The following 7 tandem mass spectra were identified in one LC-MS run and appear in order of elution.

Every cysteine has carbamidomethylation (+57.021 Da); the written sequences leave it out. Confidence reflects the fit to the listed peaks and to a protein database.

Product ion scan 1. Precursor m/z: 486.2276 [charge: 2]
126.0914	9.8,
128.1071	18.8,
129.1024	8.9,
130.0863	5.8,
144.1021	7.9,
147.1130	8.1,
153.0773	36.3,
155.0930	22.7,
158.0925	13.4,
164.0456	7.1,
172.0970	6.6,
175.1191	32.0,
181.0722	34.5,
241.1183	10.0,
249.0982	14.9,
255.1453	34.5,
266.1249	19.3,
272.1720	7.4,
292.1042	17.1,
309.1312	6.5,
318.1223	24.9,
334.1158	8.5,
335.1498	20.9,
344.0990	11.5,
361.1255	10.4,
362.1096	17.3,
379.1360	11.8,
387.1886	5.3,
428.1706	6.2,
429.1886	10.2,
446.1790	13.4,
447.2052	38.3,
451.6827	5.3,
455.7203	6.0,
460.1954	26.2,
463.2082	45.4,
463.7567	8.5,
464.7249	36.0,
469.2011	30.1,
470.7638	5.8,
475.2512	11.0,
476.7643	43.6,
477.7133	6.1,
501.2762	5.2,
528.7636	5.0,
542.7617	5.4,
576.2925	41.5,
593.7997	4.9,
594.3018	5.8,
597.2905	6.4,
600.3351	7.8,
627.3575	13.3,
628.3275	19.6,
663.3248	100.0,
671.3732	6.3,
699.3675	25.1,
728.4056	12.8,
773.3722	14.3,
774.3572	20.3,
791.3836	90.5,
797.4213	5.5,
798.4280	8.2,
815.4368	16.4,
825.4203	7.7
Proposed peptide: (carb)-HQSLQCR
Confidence in the match: secure
PTMs: carbamylation on the N-terminus
Matched intensity: 47%
Residues whose order the peaks leave open: none
Annotated peaks:
ion	m/z
y1	175.1191
y2	335.1498
y3	463.2082
y4	576.2925
y5	663.3248
y6	791.3836
b1	181.0722
b2	309.1312
y1-NH3	158.0925
y2-NH3	318.1223
y3-NH3	446.1790
y6-H2O	773.3722
y6-NH3	774.3572
y6-H2O 2+	387.1886
b2-NH3	292.1042
b3-NH3	379.1360
a1	153.0773
p-NH3 2+	477.7133

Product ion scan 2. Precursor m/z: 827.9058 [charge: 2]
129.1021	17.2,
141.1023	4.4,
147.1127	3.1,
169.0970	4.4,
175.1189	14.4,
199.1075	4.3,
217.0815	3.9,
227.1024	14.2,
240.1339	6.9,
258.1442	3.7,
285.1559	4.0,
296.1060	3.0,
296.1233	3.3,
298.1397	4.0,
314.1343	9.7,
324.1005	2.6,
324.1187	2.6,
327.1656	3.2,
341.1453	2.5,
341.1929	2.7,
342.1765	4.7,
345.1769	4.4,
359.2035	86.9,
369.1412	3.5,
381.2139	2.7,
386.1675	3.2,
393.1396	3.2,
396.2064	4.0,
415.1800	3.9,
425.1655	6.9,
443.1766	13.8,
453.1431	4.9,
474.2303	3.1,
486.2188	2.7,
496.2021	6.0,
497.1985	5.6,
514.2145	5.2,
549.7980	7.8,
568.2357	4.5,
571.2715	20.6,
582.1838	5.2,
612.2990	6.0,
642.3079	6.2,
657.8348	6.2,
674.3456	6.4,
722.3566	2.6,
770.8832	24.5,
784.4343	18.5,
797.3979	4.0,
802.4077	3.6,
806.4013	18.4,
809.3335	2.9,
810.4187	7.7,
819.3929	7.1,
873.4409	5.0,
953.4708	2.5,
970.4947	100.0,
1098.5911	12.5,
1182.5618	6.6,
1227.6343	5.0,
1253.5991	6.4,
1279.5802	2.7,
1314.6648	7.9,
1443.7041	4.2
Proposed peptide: (carb)-APESEKPAQSLDPSR
Confidence in the match: secure
PTMs: carbamylation on the N-terminus
Matched intensity: 71%
Residues whose order the peaks leave open: S10-L11, P13-S14
Annotated peaks:
ion	m/z
y1	175.1189
y3	359.2035
y4	474.2303
y6	674.3456
y7	802.4077
y8	873.4409
y9	970.4947
y10	1098.5911
y10 2+	549.7980
y11	1227.6343
y12	1314.6648
y12 2+	657.8348
y13	1443.7041
y13 2+	722.3566
y14 2+	770.8832
b3	341.1453
y3-H2O	341.1929
y3-NH3	342.1765
y9-NH3	953.4708
b12-NH3	1279.5802
p-NH3 2+	819.3929
internal-PA-CO	141.1023
internal-PA	169.0970
internal-PE-CO	199.1075
internal-ES	217.0815
internal-PE	227.1024
internal-EK-H2O	240.1339
internal-EK	258.1442
internal-PES-H2O	296.1233
internal-PES	314.1343
internal-SEK-H2O	327.1656
internal-SEK	345.1769
internal-PESE	443.1766
internal-PESEK	571.2715
internal-PAQSLD	612.2990

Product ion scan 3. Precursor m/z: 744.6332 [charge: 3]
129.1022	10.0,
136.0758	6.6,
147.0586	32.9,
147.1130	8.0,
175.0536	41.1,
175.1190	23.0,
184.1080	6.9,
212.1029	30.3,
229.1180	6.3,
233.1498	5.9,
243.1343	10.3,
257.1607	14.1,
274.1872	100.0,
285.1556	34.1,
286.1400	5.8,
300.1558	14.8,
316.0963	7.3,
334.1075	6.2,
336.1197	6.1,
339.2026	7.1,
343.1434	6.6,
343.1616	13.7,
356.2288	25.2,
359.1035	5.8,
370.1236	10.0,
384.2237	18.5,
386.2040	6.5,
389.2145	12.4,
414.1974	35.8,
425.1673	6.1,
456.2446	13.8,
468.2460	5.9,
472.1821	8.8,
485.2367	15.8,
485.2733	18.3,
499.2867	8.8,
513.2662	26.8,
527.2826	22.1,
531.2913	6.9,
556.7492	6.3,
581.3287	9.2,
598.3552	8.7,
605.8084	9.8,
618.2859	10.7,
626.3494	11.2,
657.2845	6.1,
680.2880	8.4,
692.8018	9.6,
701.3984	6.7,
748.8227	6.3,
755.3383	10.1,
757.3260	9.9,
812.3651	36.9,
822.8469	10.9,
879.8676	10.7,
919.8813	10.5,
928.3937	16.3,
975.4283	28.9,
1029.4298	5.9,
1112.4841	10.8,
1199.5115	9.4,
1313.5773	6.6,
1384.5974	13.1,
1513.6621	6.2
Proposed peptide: (carb)-MSDPNMEANSHYGHNDDVR
Confidence in the match: secure
PTMs: carbamylation on the N-terminus
Matched intensity: 53%
Residues whose order the peaks leave open: S2-D3, N15-D16
Annotated peaks:
ion	m/z
y1	175.1190
y2	274.1872
y3	389.2145
y5	618.2859
y6	755.3383
y7	812.3651
y8	975.4283
y9	1112.4841
y9 2+	556.7492
y10	1199.5115
y11 2+	657.2845
y12	1384.5974
y12 2+	692.8018
y13 2+	757.3260
y14 2+	822.8469
y15 2+	879.8676
y16 2+	928.3937
y18 2+	1029.4298
b1	175.0536
y2-NH3	257.1607
y16-NH3 2+	919.8813
b3-H2O	359.1035
a1	147.0586
internal-PN-CO	184.1080
internal-PN	212.1029
internal-PNM	343.1434
Imm-Y	136.0758

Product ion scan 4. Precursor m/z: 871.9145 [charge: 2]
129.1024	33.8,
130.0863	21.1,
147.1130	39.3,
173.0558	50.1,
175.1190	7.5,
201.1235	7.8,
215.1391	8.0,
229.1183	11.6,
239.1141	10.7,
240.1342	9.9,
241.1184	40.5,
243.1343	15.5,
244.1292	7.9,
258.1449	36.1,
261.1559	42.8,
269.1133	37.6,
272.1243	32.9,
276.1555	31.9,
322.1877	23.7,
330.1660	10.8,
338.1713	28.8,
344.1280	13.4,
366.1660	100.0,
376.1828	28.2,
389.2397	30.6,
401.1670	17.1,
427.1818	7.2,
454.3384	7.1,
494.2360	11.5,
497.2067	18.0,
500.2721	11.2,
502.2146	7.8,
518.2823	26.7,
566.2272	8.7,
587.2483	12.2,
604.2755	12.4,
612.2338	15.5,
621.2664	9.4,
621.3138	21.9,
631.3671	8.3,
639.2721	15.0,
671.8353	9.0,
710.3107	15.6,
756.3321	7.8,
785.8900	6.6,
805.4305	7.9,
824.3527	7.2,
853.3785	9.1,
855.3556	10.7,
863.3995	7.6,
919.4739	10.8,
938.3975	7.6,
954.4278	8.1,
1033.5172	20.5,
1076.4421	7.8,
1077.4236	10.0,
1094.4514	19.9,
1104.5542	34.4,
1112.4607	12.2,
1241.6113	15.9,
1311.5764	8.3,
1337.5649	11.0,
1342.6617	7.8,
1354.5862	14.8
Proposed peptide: (carb)-EVETHANNSSIELEK
Confidence in the match: secure
PTMs: carbamylation on the N-terminus
Matched intensity: 59%
Residues whose order the peaks leave open: none
Annotated peaks:
ion	m/z
y1	147.1130
y2	276.1555
y3	389.2397
y4	518.2823
y5	631.3671
y7	805.4305
y8	919.4739
y9	1033.5172
y10	1104.5542
y11	1241.6113
y11 2+	621.3138
y12	1342.6617
y12 2+	671.8353
y14 2+	785.8900
b1	173.0558
b2	272.1243
b3	401.1670
b4	502.2146
b5	639.2721
b6	710.3107
b7	824.3527
b8	938.3975
b10	1112.4607
b12	1354.5862
y1-H2O	129.1024
y1-NH3	130.0863
y2-H2O	258.1449
y4-H2O	500.2721
b5-H2O	621.2664
b10-H2O	1094.4514
b11-H2O 2+	604.2755
b12-NH3	1337.5649
a2	244.1292
p-NH3 2+	863.3995
internal-SI	201.1235
internal-IE-CO	215.1391
internal-VE	229.1183
internal-TH	239.1141
internal-IE	243.1343
internal-VET	330.1660

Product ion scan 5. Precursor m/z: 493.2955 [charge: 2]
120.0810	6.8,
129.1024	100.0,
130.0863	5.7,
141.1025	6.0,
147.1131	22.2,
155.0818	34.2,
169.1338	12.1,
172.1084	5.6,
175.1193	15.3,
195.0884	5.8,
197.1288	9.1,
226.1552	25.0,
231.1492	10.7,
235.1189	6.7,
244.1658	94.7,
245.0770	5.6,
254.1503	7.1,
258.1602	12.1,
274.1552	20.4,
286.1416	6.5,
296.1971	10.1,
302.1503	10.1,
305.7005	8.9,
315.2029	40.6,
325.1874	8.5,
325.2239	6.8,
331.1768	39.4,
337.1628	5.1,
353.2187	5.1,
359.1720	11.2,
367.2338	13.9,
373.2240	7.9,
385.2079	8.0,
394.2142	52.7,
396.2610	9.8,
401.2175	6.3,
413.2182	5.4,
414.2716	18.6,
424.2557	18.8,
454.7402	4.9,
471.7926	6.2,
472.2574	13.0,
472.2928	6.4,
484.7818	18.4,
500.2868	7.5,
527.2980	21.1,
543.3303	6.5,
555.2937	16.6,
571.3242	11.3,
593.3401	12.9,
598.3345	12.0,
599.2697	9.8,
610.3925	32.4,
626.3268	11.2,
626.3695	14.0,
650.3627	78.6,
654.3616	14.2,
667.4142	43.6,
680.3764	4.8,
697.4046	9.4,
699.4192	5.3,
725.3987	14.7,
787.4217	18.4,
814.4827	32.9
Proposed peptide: (carb)-KFGPVVAPK
Confidence in the match: secure
PTMs: carbamylation on the N-terminus
Matched intensity: 51%
Residues whose order the peaks leave open: P4-V5
Annotated peaks:
ion	m/z
y1	147.1131
y2	244.1658
y3	315.2029
y4	414.2716
y6	610.3925
y6 2+	305.7005
y7	667.4142
y8	814.4827
b1	172.1084
y1-H2O	129.1024
y1-NH3	130.0863
y2-H2O	226.1552
y4-H2O	396.2610
b2-NH3	302.1503
b3-NH3	359.1720
b5-NH3	555.2937
b6-NH3	654.3616
b7-NH3	725.3987
p-NH3 2+	484.7818
internal-GPV	254.1503
internal-PVV	296.1971
internal-GPVV	353.2187
internal-PVVA	367.2338
internal-FGPV	401.2175
Imm-F	120.0810

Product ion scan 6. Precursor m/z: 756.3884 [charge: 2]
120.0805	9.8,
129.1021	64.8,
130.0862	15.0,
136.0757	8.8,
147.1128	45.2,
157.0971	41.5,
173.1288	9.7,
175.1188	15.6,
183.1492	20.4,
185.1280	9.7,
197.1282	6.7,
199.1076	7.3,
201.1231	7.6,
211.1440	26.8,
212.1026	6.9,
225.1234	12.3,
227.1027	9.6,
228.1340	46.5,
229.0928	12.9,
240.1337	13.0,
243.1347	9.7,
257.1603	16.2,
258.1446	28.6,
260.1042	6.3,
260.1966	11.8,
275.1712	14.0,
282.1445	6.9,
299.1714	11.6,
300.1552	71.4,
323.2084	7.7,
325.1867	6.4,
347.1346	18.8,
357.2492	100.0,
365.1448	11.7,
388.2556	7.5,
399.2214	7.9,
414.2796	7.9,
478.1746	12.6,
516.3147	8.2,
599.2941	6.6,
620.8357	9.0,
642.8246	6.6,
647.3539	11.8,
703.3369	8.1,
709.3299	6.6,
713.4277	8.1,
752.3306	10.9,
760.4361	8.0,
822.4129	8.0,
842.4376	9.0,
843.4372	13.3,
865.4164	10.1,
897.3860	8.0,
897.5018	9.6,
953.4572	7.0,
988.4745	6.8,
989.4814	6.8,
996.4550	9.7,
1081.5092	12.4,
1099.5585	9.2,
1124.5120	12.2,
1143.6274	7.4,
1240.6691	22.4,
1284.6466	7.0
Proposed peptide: (carb)-LAANSDHLMQIQK
Confidence in the match: secure
PTMs: carbamylation on the N-terminus
Matched intensity: 40%
Residues whose order the peaks leave open: S5-D6
Annotated peaks:
ion	m/z
y1	147.1128
y2	275.1712
y3	388.2556
y4	516.3147
y5	647.3539
y6	760.4361
y7	897.5018
y9	1099.5585
y11	1284.6466
y11 2+	642.8246
b1	157.0971
b2	228.1340
b3	299.1714
b7	752.3306
b8	865.4164
b9	996.4550
b10	1124.5120
y1-NH3	130.0862
y2-H2O	257.1603
y2-NH3	258.1446
a1	129.1021

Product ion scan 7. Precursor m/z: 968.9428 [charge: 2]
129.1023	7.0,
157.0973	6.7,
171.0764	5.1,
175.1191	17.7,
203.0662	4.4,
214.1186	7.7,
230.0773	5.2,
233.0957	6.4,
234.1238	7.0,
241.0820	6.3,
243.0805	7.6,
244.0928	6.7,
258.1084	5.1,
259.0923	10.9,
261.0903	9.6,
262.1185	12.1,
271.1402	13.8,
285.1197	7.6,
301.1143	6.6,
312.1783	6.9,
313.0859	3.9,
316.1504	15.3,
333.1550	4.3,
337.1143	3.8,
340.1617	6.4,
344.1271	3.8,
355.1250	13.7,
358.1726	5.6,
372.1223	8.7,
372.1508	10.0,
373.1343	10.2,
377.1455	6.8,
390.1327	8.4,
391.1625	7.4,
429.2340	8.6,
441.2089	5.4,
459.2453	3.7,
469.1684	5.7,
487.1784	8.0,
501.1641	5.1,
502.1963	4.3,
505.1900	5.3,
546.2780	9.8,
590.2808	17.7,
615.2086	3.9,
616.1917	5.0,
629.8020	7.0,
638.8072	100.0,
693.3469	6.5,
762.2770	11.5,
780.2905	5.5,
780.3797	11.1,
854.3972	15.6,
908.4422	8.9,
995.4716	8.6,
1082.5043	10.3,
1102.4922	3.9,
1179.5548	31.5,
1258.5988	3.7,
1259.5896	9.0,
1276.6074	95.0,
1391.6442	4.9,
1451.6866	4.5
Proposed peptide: (carb)-LGGSTSDPPSSQSFSFHR
Confidence in the match: secure
PTMs: carbamylation on the N-terminus
Matched intensity: 59%
Residues whose order the peaks leave open: T5-S6
Annotated peaks:
ion	m/z
y1	175.1191
y2	312.1783
y3	459.2453
y4	546.2780
y5	693.3469
y6	780.3797
y7	908.4422
y8	995.4716
y9	1082.5043
y10	1179.5548
y10 2+	590.2808
y11	1276.6074
y11 2+	638.8072
y12	1391.6442
b1	157.0973
b2	214.1186
b3	271.1402
b4	358.1726
y11-H2O	1258.5988
y11-NH3	1259.5896
y11-H2O 2+	629.8020
b4-H2O	340.1617
b5-H2O	441.2089
a1	129.1023
internal-SD	203.0662

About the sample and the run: The sample is from Homo sapiens. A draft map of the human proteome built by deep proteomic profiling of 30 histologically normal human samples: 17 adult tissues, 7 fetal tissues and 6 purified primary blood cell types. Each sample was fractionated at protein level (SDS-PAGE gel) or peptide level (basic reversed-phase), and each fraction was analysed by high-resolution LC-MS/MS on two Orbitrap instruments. Recorded for this sample: clinical group: histologically normal; time: adult; material: monocytes; extract: basic reversed-phase peptide fractionation; method: basic reversed-phase fractionation, LTQ Orbitrap Elite; fraction: 10. Proteolytic enzyme: trypsin. Which fragmentation method? HCD.